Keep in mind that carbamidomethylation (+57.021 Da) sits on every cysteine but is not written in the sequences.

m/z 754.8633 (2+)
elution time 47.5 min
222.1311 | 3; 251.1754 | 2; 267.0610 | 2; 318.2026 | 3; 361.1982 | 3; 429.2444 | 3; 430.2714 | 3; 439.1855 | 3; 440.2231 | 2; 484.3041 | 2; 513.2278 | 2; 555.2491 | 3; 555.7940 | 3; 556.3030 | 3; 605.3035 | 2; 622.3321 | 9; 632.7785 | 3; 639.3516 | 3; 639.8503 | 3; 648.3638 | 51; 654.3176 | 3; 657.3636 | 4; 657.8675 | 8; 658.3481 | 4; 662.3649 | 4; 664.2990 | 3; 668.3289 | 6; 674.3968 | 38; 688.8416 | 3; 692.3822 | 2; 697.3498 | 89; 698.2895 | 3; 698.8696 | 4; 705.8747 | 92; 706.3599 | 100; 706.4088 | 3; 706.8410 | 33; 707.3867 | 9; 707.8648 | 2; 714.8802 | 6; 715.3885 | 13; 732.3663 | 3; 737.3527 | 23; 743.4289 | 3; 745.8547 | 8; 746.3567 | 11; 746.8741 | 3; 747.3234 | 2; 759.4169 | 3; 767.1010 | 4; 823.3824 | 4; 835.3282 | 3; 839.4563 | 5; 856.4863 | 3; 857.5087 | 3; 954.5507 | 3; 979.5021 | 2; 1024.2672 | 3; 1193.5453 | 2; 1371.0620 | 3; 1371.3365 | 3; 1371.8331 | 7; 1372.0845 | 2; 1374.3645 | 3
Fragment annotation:
430.27 y4
674.40 y6
555.79 y9++
697.35 y12++
555.25 b5
668.33 b6
835.33 b7
657.36 y6-NH3
743.43 y7-H3PO4
823.38 y7-H2O
856.49 y8-H3PO4
648.36 y12-H3PO4++
688.84 y12-NH3++
737.35 b7-H3PO4
705.87 precursor-H3PO4++
745.85 precursor-H2O++
746.36 precursor-NH3++
429.24 PFLA internal
440.22 PADR internal
Best candidate: DPADRLS(ph)PFLAAR [very strong]
Mods: phosphorylation on S7
Molecular formula: C63H102N19O22P
Calculated monoisotopic mass: 1507.7184 Da
Error: -4.2 ppm
Intensity explained: 55%
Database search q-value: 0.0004
Source protein: TBC1 domain family member 24 (TBC1D24, Q9ULP9)
Position in protein: 474-486
Taxon: Homo sapiens
Order taken from the database: P2-D4, P8-F9, L10-R13

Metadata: The sample comes from Homo sapiens. The digestion used trypsin. Source instrument: autoflex.